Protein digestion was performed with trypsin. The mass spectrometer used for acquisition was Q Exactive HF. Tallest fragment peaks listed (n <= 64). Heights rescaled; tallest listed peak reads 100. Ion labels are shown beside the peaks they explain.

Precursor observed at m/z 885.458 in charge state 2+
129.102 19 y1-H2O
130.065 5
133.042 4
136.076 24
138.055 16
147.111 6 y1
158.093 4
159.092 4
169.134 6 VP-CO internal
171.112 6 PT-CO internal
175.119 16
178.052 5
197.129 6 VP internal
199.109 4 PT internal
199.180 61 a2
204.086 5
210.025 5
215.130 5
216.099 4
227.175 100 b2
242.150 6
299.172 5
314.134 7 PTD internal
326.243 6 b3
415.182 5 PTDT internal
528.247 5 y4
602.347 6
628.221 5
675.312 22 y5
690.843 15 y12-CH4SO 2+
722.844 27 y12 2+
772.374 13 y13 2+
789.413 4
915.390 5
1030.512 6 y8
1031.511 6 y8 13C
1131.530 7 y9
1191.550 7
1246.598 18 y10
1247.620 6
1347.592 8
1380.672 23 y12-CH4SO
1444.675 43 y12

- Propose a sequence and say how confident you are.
  IIVPTDTQNIFFM(ox)SK, firm

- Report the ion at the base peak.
  m/z 227.175 is labelled b2, which refers to the first 2 residues (II), charge 1+.

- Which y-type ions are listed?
  y1, y4, y5, y8, y9, y10, y12 and y13.

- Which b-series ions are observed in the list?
  b2 and b3.

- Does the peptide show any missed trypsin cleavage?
  No, none.